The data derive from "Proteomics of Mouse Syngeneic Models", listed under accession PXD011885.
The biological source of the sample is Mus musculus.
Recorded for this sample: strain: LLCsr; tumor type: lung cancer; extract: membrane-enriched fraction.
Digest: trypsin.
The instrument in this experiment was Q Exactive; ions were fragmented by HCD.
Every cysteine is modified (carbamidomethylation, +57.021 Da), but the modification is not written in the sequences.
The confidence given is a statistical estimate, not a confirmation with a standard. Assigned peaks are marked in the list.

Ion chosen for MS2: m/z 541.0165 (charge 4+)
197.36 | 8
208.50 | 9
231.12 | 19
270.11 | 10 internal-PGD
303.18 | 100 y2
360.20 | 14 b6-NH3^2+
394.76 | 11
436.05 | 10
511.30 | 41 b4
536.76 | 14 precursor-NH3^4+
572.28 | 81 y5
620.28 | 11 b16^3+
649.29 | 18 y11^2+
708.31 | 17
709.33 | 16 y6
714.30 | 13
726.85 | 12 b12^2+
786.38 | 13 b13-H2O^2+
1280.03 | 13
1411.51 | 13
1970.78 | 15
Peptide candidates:
  RKPEPQQDEESKHPGDQR, 0.90
Modified residues: none | Molecular formula: C88H141N31O33 | Mass error: +2.8 ppm | Explained intensity: 72% | Bonds covered: 5 of 17 | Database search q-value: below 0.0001 | Neutral mass: 2160.037 Da | Residues whose order the peaks leave open: R1-E4, P5-Q7, D8-K12, P14-D16, Q17-R18